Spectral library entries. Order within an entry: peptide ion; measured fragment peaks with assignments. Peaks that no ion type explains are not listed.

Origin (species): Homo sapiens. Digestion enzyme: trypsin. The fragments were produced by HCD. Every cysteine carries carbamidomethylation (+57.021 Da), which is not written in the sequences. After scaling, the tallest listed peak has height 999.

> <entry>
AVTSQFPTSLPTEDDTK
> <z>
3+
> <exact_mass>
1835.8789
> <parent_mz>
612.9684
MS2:
120.081(24) [imm F]
129.103(17) [y1-H2O]
143.118(216) [a2]
147.113(13) [y1]
171.113(188) [b2]
173.129(11) [int(VT-CO)]
189.087(10) [int(TS)]
199.109(26) [int(PT)]
201.124(13) [int(VT)]
216.098(45) [int(SQ)]
248.161(110) [y2]
272.161(49) [b3]
299.136(20) [int(TSQ-H2O)]
317.147(51) [int(TSQ)]
341.183(15) [b4-H2O]
359.192(10) [b4]
394.177(16) [y7-H2O++]
399.223(13) [int(PTSL)]
403.183(493) [y7++]
459.727(37) [y8++]
464.215(63) [int(TSQF)]
469.244(16) [b5-H2O]
478.215(26) [y4]
487.252(36) [b5]
558.205(97) [int(PTEDD)]
593.284(28) [y11-H2O++]
602.292(79) [y11++]
606.328(10) [a6]
607.254(34) [y5]
616.310(39) [b6-H2O]
634.321(113) [b6]
666.820(25) [y12-H2O++]
675.827(40) [y12++]
708.306(84) [y6]
730.856(11) [y13-H2O++]
731.343(46) [y13-NH3++]
787.349(84) [y7-H2O]
805.359(999) [y7]
814.412(19) [b8-H2O]
824.894(37) [y15-H2O++]
833.895(23) [y15++]
883.432(51) [y16++]
901.443(139) [b9-H2O]
918.443(32) [y8]
919.454(114) [b9]
1005.477(51) [y9]
1014.527(34) [b10-H2O]
1032.532(32) [b10]
1106.523(24) [y10]
1185.568(46) [y11-H2O]
1203.577(99) [y11]
1350.647(19) [y12]
Probability correct: 0.99

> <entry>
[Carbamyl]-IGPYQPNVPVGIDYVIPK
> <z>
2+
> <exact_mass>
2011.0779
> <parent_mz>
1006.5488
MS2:
147.113(33) [y1]
226.155(34) [y2-H2O]
244.165(534) [y2]
254.149(19) [int(PVG)]
311.171(143) [b3]
318.144(265) [int(GPY)]
339.241(26) [y3-H2O]
357.249(123) [y3]
367.233(77) [int(PVGI)]
378.167(41) [int(DYV)]
389.182(471) [int(PYQ)]
446.201(742) [int(GPYQ)]
474.235(76) [b4]
482.258(129) [int(PVGID)]
507.291(30) [int(PNVPV)]
550.819(22) [y10++]
602.294(26) [b5]
619.383(138) [y5]
645.327(75) [int(PVGIDY)]
699.346(31) [b6]
705.898(25) [y13++]
734.413(34) [y6]
760.928(44) [y14-H2O++]
904.509(80) [y8]
912.459(32) [b8]
928.498(90) [y17++]
1100.635(802) [y10]
1199.701(43) [y11]
1410.801(999) [y13]
Probability correct: 0.99

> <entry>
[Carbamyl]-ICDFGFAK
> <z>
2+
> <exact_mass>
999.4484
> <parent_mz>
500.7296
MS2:
120.080(95) [imm F]
129.102(999) [a1]
130.086(75) [y1-NH3]
133.043(249) [imm C(cam)]
147.112(145) [y1]
157.097(157) [b1]
177.102(41) [int(FG-CO)]
200.139(64) [y2-H2O]
201.123(39) [y2-NH3]
205.096(51) [int(FG)]
218.149(263) [y2]
235.107(42) [int(DF-CO)]
263.101(58) [int(DF)]
276.064(215) [int(CD)]
276.133(33) [int(GFA)]
317.127(42) [b2]
320.123(172) [int(DFG)]
352.164(110) [int(FGF)]
365.217(145) [y3]
422.238(288) [y4]
423.132(138) [int(CDF)]
423.201(24) [int(FGFA)]
432.152(27) [b3]
467.191(69) [int(DFGF)]
480.153(162) [int(CDFG)]
569.306(330) [y5]
666.322(23) [y6-H2O]
684.333(332) [y6]
826.353(28) [y7-H2O]
827.337(52) [y7-NH3]
844.363(483) [y7]
854.351(20) [b7]
Probability correct: 0.98

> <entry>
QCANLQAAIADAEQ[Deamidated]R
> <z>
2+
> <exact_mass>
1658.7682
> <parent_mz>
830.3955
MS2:
101.072(66) [a1]
158.093(15) [y1-NH3]
175.119(177) [y1]
186.088(51) [int(AN)]
200.140(18) [int(NL-CO)]
228.134(36) [int(NL)]
232.075(40) [int(CA)]
242.151(17) [int(LQ)]
261.102(41) [a2]
271.086(91) [b2-H2O]
272.070(309) [b2-NH3]
289.097(214) [b2]
299.172(23) [int(ANL)]
304.162(165) [y2]
342.124(43) [b3-H2O]
343.107(175) [b3-NH3]
346.119(48) [int(CAN)]
360.134(124) [b3]
433.205(46) [y3]
456.166(106) [b4-H2O]
457.150(262) [b4-NH3]
459.204(17) [int(CANL)]
474.178(54) [b4]
504.242(383) [y4]
559.266(17) [a5]
569.252(85) [b5-H2O]
570.235(482) [b5-NH3]
587.262(86) [b5]
619.270(123) [y5]
690.306(459) [y6]
697.311(56) [b6-H2O]
698.295(83) [b6-NH3]
768.340(23) [b7-H2O]
769.331(183) [b7-NH3]
803.390(360) [y7]
821.387(728) [p-H2O++]
839.384(23) [b8-H2O]
840.369(50) [b8-NH3]
874.428(662) [y8]
945.465(999) [y9]
952.466(20) [b9-H2O]
1055.512(88) [y10-H2O]
1056.498(206) [y10-NH3]
1073.524(684) [y10]
1138.531(48) [b11-H2O]
1186.609(311) [y11]
1300.651(308) [y12]
1338.620(19) [b13-H2O]
1354.659(15) [y13-NH3]
1371.692(381) [y13]
Probability correct: 0.99